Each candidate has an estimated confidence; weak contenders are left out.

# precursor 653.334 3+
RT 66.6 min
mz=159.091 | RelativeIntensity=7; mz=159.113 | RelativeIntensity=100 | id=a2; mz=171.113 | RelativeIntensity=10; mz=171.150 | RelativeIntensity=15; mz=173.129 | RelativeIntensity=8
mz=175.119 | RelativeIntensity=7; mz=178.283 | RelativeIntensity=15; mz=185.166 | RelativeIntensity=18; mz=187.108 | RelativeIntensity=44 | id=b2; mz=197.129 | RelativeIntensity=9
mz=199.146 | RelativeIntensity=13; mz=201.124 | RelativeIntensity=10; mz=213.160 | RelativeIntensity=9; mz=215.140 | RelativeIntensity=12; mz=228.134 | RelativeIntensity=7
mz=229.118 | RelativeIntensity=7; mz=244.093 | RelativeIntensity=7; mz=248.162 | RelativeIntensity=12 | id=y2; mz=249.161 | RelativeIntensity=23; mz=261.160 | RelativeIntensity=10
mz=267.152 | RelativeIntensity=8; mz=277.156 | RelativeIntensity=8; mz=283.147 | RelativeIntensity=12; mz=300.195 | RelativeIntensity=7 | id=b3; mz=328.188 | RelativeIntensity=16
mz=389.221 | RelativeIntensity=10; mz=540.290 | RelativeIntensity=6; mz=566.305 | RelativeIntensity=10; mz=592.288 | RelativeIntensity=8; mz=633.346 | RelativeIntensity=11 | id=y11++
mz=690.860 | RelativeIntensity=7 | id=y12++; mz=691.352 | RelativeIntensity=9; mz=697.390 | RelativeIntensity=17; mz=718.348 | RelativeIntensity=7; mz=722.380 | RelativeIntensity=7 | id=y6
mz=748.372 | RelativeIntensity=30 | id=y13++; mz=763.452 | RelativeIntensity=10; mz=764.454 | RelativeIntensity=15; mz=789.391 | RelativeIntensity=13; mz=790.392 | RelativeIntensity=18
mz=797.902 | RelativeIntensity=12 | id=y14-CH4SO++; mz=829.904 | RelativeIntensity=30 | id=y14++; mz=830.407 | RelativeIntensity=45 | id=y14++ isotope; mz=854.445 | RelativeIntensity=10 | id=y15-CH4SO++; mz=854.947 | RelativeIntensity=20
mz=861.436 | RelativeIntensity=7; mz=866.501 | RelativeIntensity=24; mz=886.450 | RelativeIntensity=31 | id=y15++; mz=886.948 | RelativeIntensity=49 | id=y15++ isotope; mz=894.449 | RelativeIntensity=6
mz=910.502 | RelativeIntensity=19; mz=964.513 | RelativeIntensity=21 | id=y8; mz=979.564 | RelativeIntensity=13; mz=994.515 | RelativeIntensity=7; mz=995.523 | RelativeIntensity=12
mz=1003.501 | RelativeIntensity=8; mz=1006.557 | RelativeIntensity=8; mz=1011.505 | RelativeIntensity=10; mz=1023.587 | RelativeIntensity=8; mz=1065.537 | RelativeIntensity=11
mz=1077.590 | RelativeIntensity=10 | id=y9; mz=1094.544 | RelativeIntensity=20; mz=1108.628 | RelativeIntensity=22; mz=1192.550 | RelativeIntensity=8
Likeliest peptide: SVLYDDSTINKVEM[Oxidation]VTK
Confidence: secure
Mods: oxidation on M14 | Intensity explained: 43% | Bond coverage: 9 of 16 | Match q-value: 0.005 | Measured neutral mass: 1956.980 Da | Stretches of unproven order: S1-V2, S7-T8, N10-K11, V12-V15, T16-K17

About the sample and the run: Proteins were digested with trypsin. Mass spectrometer used: Orbitrap Fusion Lumos.